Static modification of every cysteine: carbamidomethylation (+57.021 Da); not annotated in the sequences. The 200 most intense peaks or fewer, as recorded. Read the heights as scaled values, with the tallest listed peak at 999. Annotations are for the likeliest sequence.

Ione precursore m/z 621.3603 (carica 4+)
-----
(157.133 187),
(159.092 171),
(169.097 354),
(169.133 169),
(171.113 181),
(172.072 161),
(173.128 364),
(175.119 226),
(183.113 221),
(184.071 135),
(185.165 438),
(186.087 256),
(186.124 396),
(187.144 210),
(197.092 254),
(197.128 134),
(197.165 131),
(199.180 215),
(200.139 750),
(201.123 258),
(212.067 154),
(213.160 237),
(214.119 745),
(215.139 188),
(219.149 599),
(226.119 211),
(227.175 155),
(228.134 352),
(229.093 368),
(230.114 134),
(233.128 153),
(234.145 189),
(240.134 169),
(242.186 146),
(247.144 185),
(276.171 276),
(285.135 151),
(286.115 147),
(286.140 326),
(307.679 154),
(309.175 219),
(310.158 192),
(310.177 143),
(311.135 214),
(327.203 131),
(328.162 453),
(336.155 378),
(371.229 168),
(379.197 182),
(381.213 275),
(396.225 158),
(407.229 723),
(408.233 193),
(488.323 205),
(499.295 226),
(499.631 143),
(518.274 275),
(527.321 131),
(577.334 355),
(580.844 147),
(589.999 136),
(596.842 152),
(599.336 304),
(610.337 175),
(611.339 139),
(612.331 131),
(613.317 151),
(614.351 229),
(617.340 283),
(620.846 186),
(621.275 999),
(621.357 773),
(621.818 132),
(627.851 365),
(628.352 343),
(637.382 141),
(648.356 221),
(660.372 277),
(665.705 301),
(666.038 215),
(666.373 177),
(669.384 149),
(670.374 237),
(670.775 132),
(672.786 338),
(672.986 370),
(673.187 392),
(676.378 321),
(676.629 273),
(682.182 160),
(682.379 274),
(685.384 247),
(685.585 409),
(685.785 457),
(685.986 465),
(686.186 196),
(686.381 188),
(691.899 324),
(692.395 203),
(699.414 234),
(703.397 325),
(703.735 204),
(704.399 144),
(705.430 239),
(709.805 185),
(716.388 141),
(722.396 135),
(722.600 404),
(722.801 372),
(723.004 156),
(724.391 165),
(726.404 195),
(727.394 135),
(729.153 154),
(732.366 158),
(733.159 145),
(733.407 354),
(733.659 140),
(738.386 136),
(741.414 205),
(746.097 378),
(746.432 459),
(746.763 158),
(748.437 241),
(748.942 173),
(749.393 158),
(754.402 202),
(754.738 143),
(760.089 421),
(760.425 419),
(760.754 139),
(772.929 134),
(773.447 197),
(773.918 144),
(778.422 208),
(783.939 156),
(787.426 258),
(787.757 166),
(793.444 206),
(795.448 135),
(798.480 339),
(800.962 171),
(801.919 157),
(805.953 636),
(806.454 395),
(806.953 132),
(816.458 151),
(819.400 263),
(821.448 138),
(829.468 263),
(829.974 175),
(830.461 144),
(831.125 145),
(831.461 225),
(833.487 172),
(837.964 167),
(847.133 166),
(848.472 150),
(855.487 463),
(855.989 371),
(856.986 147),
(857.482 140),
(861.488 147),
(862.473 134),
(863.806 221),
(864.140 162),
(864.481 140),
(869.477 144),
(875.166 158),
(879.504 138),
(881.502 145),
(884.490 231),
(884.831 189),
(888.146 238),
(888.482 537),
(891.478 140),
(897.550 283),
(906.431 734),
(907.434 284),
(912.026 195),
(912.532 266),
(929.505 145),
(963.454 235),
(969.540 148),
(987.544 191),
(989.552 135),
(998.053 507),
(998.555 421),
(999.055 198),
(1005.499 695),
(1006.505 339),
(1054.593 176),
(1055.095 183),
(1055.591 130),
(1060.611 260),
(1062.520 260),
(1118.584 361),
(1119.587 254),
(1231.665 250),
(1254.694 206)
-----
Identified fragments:
y3 +PYK 407.229
y5 +GL 577.334
y6 +K 705.430
y7 +Q 833.487
y10 +GAV 1060.611
y11²⁺ +H 599.336
y12 +G 1254.694
y12²⁺ 627.851
y13²⁺ +K 691.899
y14²⁺ +I 748.437
y14³⁺ 499.295
y15²⁺ +D 805.953
y16²⁺ +V 855.487
y17²⁺ +I 912.026
y18²⁺ +D 969.540
y19²⁺ +G 998.053
y19³⁺ 665.705
y20²⁺ +I 1054.593
y20³⁺ 703.397
y21³⁺ +K 746.097
b2 +VF 247.144
b4 +KI 488.323
b6 +GD 660.372
b7 +I 773.447
b9 +VD 987.544
y7-NH3 816.458
a2 219.149
prec⁴⁺ 621.357
int GAV 228.134
int IGD 286.140
y3 13C 408.233
y14³⁺ 13C 499.631
y12²⁺ 13C 628.352
y19³⁺ 13C 666.038
y19³⁺ 13C2 666.373
y13²⁺ 13C 692.395
y20³⁺ 13C 703.735
y21³⁺ 13C 746.432
y21³⁺ 13C2 746.763
y14²⁺ 13C 748.942
y15²⁺ 13C 806.454
y15²⁺ 13C2 806.953
y16²⁺ 13C 855.989
y17²⁺ 13C 912.532
y19²⁺ 13C 998.555
y19²⁺ 13C2 999.055
y20²⁺ 13C 1055.095
y20²⁺ 13C2 1055.591
Peptide matches:
1. VFKIGDIVDIKGHGAVQKGLPYK (confidence 99%)
Theoretical neutral mass: 2481.4108 Da | Protein: Large ribosomal subunit protein eL21 (RpL21, Q9V9M7) | Protein positions: 33-55 | Taxon: Drosophila melanogaster | Precursor neutral mass: 2481.412 Da | Residues whose order the peaks leave open: V1-F2, G14-V16, G19-L20, P21-K23

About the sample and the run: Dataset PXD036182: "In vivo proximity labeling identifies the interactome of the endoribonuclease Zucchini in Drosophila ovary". Biological source: Drosophila melanogaster. Recorded for this sample: material: ovary; genotype: transgenic Zucchini-TurboID; treatment: bait: Zucchini-TurboID; extract: streptavidin-enriched biotinylated peptides. Protein cleavage by trypsin. Acquisition: HCD on Orbitrap Eclipse.